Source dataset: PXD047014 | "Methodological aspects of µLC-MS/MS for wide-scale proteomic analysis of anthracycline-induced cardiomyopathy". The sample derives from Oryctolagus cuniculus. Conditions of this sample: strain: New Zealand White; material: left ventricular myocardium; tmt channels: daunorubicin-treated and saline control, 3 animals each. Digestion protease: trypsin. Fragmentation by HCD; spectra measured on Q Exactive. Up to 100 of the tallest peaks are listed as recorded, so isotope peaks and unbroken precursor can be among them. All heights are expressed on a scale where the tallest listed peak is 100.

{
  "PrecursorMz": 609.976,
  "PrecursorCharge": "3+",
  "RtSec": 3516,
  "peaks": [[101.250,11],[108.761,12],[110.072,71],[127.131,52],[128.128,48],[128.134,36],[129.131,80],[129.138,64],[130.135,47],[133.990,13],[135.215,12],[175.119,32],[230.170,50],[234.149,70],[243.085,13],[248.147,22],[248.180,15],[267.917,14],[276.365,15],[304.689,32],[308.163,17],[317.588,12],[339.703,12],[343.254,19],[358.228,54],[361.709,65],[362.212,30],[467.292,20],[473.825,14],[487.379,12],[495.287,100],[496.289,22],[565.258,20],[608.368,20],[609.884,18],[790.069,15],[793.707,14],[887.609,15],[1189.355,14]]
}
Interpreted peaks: y1 +R = 175.119, y4 +QLC[Methylthio] = 565.258, b1 +[TMT6plex]-Q = 358.228, b2 +H = 495.287, b2^2+ = 248.147, b3 +L = 608.368, b3^2+ = 304.689, b4^2+ +N = 361.709, a2 = 467.292, immonium H = 110.072, tag ion = 230.170, tag reporter = 127.131, tag reporter = 128.128, tag reporter = 128.134, tag reporter = 129.131, tag reporter = 129.138, tag reporter = 130.135, b4^2+ 13C = 362.212, b2 13C = 496.289
Peptide candidates:
1. [TMT6plex]-QHLNLNNAEQLC[Methylthio]R [98%]
Modifications: a TMT 6/10/11-plex tag on the N-terminus and methylthio (MMTS) blocking on C12
Matched intensity: 72%
Bond coverage: 6 of 12